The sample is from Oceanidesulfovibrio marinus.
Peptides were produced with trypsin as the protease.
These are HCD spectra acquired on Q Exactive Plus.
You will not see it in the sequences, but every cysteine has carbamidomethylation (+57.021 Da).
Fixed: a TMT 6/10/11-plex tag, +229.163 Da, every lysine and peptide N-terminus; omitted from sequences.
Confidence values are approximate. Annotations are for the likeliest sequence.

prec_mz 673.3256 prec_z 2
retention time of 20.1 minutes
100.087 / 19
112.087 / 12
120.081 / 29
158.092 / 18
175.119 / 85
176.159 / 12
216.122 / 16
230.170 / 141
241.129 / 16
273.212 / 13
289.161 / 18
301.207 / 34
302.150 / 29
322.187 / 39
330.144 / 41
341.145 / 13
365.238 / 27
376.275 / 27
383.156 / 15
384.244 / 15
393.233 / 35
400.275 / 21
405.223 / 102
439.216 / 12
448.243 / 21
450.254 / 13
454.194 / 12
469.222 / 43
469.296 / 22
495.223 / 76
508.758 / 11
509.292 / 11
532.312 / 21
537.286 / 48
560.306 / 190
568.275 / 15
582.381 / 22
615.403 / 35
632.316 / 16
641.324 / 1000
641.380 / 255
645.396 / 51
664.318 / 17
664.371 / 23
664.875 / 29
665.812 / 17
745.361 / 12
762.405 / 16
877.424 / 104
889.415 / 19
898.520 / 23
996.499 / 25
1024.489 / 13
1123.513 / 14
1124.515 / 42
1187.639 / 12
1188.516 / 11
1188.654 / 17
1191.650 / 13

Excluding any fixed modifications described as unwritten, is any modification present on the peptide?
Yes, it bears oxidation on M8.

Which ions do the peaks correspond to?
y1	175.119
y3	469.222
b1	393.233
b2	450.254
b3	537.286
b6	877.424
b7	1024.489
y1-NH3	158.092
y3-CH4SO	405.223
y6-CH4SO	745.361
y8-CH4SO	889.415
a1	365.238
a3	509.292
a7	996.499
precursor-CH4SO(2+)	641.324
precursor-H2O(2+)	664.318
immonium R-NH3	112.087
immonium F	120.081
cleaved tag	230.170

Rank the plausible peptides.
YGSPQDFM(+15.99)R [firm, 99%]